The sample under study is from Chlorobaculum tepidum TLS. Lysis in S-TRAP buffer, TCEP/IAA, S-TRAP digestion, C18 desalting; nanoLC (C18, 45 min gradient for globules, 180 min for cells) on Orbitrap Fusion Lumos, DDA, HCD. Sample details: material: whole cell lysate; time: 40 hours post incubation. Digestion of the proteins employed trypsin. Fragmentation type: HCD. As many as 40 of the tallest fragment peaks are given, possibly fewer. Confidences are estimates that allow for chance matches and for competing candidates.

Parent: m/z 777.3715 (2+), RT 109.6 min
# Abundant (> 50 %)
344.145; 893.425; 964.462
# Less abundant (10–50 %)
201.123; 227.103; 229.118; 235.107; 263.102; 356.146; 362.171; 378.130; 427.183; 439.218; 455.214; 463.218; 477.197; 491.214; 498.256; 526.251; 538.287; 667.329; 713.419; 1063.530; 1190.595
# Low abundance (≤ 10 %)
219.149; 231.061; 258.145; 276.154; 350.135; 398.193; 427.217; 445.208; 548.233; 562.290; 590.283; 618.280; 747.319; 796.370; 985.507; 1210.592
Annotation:
- y2 +EK, 276.154
- y3 +Y, 439.218
- y4 +V, 538.287
- y5 +E, 667.329
- y6 +E, 796.370
- y7 +P, 893.425
- y8 +A, 964.462
- y9 +V, 1063.530
- y10 +F, 1210.592
- b2 +LD, 229.118
- b3 +D, 344.145
- b4 +F, 491.214
- b5 +V, 590.283
- y2-H2O, 258.145
- a2, 201.123
- a4, 463.218
- a5, 562.290
- int. PE, 227.103
- int. DD, 231.061
- int. DF-CO, 235.107
- int. DF, 263.102
- int. PEE, 356.146
- int. DFV, 362.171
- int. DDF, 378.130
- int. APEE, 427.183
- int. PEEV, 455.214
- int. DDFV, 477.197
- int. PEEVY, 618.280
- int. PEEVYE, 747.319
Leading candidate: LDDFVAPEEVYEK
How sure: secure
Not ruled out: none close
Modifications: none
Theoretical neutral mass: 1552.7297 Da
Precursor error: -0.8 ppm
Bonds covered: 10 of 12
Source protein: arsenite-transporting ATPase (CT0980, Q8KDR5)
Protein positions: 178-190
Organism: Chlorobaculum tepidum